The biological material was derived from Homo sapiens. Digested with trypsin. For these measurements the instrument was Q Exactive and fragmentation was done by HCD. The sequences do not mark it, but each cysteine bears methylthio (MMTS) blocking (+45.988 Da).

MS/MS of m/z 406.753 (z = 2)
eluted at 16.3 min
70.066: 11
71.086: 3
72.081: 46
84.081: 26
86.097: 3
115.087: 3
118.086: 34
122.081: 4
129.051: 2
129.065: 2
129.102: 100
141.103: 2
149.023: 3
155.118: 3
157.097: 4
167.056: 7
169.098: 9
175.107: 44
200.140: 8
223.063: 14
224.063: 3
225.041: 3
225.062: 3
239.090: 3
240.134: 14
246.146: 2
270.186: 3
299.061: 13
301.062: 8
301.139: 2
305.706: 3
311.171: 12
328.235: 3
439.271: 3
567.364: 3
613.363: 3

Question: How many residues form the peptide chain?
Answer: 9 residues long.

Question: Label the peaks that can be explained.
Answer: 118.086 -> y1 | 175.107 -> y2 | 246.146 -> y3 | 613.363 -> y7 | 200.140 -> b2 | 328.235 -> b3 | 567.364 -> b6 | 157.097 -> y2-H2O | 240.134 -> PAA internal | 311.171 -> PAAA internal | 70.066 -> immonium P | 72.081 -> immonium V | 84.081 -> immonium K-NH3

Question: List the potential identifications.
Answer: AKKPAAAGV
Chance of being right: 0.98
Other candidates: none close

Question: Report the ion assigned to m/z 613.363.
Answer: m/z 613.363 is due to y7, that is, the last 7 residues (KPAAAGV), charge 1+.